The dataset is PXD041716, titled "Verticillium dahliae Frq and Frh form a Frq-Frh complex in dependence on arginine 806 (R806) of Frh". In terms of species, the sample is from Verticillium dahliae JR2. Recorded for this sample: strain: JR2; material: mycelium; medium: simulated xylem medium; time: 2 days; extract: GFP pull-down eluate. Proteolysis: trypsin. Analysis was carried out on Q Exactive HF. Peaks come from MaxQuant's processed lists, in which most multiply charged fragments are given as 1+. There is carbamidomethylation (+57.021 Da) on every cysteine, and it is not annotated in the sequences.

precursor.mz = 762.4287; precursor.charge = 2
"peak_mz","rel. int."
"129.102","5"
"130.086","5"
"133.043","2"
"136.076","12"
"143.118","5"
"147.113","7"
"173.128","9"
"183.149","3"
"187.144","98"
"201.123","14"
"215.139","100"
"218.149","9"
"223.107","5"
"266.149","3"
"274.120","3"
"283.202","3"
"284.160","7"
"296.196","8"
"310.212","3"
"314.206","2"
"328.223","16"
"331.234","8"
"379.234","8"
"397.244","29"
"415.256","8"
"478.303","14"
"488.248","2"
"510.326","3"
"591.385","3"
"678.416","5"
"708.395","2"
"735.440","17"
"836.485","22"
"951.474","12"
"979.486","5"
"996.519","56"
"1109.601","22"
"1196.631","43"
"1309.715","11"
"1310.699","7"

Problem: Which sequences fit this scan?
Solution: TLLSICTGSLFLAK (prob. 0.99)

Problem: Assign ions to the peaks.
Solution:
129.102 → y1-H2O+
130.086 → y1-NH3+
133.043 → immonium C(cam)
147.113 → y1+
187.144 → a2+
201.123 → y2-NH3+
215.139 → b2+
218.149 → y2+
274.120 → internal-IC
310.212 → b3-H2O+
314.206 → y3-NH3+
328.223 → b3+
331.234 → y3+
397.244 → b4-H2O+
415.256 → b4+
478.303 → y4+
510.326 → b5-H2O+
591.385 → y5+
678.416 → y6+
735.440 → y7+
836.485 → y8+
979.486 → y9-NH3+
996.519 → y9+
1109.601 → y10+
1196.631 → y11+
1309.715 → y12+

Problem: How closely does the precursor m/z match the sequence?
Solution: Calculated m/z: 762.4287; error: 0.0 ppm.